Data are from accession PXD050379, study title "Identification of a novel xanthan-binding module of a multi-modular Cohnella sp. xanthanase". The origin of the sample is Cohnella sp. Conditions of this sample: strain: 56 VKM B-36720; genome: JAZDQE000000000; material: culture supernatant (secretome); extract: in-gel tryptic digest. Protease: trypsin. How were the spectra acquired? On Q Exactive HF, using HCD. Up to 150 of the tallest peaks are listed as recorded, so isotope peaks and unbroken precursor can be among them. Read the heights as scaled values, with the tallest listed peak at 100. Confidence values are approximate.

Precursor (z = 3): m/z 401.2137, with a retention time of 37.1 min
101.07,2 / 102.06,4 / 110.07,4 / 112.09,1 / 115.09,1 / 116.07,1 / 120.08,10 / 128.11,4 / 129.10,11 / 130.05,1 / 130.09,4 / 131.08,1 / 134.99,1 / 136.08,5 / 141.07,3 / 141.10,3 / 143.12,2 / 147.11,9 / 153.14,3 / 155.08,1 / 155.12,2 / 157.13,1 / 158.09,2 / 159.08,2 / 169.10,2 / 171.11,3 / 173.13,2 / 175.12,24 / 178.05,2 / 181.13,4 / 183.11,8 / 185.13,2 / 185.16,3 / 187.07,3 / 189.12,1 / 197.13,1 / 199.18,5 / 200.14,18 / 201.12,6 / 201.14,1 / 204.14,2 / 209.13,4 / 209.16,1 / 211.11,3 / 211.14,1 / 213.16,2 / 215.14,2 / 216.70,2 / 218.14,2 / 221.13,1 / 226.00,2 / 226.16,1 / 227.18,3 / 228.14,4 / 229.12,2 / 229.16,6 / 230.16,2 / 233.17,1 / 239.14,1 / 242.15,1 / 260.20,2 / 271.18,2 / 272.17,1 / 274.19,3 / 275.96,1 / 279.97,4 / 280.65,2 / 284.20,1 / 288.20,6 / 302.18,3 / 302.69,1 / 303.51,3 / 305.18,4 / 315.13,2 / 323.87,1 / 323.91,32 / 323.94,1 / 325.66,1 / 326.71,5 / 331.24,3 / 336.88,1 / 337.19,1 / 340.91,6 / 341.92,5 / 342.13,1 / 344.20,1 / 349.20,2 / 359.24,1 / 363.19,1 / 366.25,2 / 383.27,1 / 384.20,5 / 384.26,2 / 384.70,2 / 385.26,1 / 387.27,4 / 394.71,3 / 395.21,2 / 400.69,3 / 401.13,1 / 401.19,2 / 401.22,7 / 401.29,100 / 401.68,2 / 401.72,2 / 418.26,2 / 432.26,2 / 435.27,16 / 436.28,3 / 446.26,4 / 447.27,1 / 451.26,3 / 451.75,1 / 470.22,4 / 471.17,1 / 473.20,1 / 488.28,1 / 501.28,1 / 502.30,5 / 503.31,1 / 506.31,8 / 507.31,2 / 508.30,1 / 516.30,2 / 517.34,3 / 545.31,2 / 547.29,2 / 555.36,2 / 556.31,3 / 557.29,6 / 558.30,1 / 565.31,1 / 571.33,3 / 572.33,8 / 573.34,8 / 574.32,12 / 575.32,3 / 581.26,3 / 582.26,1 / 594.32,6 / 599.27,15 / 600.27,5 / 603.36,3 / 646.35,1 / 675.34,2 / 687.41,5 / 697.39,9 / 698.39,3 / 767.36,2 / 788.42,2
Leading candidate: KPEDEPAFIR
Reliability: almost certain
PTMs: none; Elemental formula: C54H84N14O17; Theoretical neutral mass: 1200.6139 Da; Matched intensity: 21%; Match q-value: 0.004; Source protein: DJ-1/PfpI/YhbO family deglycase/protease (KB449_26485, A0ABT6TP51)
Peak labels: 175.12: y1 | 288.20: y2 | 435.27: y3 | 218.14: y3²⁺ | 506.31: y4 | 603.36: y5 | 302.18: y5²⁺ | 226.16: b2 | 470.22: b4 | 599.27: b5 | 767.36: b7 | 158.09: y1-NH3 | 271.18: y2-NH3 | 209.13: b2-NH3 | 337.19: b3-H2O | 169.10: b3-H2O²⁺ | 581.26: b5-H2O | 342.13: internal-PED | 102.06: imm(E) | 112.09: imm(R-NH3) | 120.08: imm(F) | 302.69: y5²⁺ iso1 | 436.28: y3 iso1 | 507.31: y4 iso1 | 600.27: b5 iso1